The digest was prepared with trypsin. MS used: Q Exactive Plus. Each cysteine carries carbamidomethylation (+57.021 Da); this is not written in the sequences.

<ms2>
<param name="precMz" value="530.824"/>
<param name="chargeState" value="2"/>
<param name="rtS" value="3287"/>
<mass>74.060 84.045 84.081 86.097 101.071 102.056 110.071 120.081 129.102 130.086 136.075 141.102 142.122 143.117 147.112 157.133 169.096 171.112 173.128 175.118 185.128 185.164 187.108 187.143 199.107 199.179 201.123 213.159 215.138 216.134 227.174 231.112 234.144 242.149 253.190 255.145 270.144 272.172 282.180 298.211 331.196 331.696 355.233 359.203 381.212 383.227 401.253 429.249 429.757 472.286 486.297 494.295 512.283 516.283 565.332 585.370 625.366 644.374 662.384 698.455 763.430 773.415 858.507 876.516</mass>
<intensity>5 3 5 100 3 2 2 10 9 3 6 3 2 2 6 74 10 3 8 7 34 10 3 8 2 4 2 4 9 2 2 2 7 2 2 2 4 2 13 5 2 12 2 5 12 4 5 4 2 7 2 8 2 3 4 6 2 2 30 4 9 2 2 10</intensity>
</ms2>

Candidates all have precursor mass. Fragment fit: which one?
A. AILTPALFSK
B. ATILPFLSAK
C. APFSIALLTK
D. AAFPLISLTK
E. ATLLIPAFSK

Option A, AILTPALFSK. Matching b and y ions: 11 for A, 4 for B, 3 for C, 1 for D and 5 for E.

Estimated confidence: 0.99
Assigned peaks: imm(T) 74.060, imm(K-17) 84.081, imm(L/I) 86.097, imm(F) 120.081, y1-18 129.102, y1-17 130.086, int(PA-28) 141.102, y1 147.112, a2 157.133, int(PA) 169.096, int(TP-28) 171.112, b2 185.128, int(LT-28) 187.143, int(TP) 199.107, int(IL-28) 199.179, int(LT) 215.138, y2-18 216.134, int(IL) 227.174, y2 234.144, int(TPA) 270.144, int(PAL) 282.180, b3 298.211, y6(2+) 331.696, y3 381.212, int(LTPA) 383.227, int(PALF) 429.249, y8-18(2+) 429.757, y9-18(2+) 486.297, y4 494.295, int(PALFS) 516.283, y5 565.332, y6-18 644.374, y6 662.384, y7 763.430, y8-18 858.507, y8 876.516